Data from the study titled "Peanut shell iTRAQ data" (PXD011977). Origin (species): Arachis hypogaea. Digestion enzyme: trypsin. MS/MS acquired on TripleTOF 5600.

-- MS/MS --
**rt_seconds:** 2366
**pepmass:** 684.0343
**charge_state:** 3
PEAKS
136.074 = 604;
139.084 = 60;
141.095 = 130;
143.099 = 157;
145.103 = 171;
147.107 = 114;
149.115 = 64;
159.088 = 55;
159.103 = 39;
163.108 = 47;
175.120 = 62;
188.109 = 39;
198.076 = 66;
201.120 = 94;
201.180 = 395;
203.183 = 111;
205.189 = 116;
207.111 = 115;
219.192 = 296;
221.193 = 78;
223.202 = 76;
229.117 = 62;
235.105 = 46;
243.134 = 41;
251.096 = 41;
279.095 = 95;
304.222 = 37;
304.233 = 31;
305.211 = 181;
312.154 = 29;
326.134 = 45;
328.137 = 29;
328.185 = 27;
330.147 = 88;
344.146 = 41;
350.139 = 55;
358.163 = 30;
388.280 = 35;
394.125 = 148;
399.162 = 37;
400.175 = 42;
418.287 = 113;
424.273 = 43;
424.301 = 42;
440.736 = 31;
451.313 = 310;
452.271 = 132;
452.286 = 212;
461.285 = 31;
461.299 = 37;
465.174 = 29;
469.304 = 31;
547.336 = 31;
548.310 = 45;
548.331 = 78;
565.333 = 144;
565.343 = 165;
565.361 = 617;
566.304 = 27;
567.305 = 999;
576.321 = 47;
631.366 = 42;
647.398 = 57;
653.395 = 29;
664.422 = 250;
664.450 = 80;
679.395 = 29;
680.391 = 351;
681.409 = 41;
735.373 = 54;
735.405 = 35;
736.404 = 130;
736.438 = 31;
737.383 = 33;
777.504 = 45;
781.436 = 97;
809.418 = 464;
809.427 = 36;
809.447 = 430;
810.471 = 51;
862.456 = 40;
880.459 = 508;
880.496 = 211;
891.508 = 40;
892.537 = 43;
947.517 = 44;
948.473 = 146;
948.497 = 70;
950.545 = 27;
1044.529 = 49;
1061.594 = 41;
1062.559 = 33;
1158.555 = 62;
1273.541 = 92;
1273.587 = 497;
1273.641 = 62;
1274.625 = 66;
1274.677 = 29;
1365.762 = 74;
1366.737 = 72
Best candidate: [+304.2054]-FDLEAYDDLVNK[+304.2054]
Probability: 0.99
Mods: an iTRAQ 8-plex tag on the N-terminus and an iTRAQ 8-plex tag on K12
Monoisotopic mass: 2049.0880 Da
Residues whose order the peaks leave open: Y6-D7
Peak annotations:
  136.074 immonium Y
  201.120 DL-CO internal
  207.111 AY-CO internal
  229.117 DL internal
  235.105 AY internal
  243.134 LE internal
  279.095 YD internal
  305.211 cleaved tag
  328.185 DLV internal
  344.146 DDL internal
  394.125 YDD internal
  451.313 y1
  452.286 b1
  548.331 y2-NH3
  565.361 y2
  567.305 b2
  647.398 y3-NH3
  664.422 y3
  680.391 b3
  777.504 y4
  781.436 a4
  809.427 b4
  862.456 b5-H2O
  880.459 b5
  892.537 y5
  1158.555 b7
  1273.587 b8